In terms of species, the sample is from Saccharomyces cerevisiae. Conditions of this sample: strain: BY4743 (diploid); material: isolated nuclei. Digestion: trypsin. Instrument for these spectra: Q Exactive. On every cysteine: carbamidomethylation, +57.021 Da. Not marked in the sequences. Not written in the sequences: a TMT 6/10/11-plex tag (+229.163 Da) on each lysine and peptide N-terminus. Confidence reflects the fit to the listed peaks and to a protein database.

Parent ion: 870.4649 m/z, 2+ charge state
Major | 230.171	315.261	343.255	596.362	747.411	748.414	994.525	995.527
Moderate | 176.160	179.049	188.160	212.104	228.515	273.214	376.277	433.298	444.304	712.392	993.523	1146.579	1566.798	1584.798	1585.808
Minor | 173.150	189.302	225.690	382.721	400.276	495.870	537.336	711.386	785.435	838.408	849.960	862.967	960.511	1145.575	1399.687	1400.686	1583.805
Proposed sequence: ITSTDPNADYGK
Reliability: 0.99
Modifications: only the fixed ones
Chemical formula: C70[13C]8H124N16[15N]2O26
Theoretical neutral mass: 1738.9143 Da
Precursor error: +0.5 ppm
Intensity explained: 51%
Backbone bonds with an ion: 7 of 11
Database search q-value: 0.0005
Organism: Saccharomyces cerevisiae
Neutral mass: 1738.915 Da
Stretches of unproven order: S3-D5, P6-A8
What each peak is:
- 230.171: intact tag
- 315.261: a1
- 343.255: b1
- 376.277: y1
- 433.298: y2
- 444.304: b2
- 596.362: y3
- 711.386: y4
- 747.411: b5
- 993.523: y7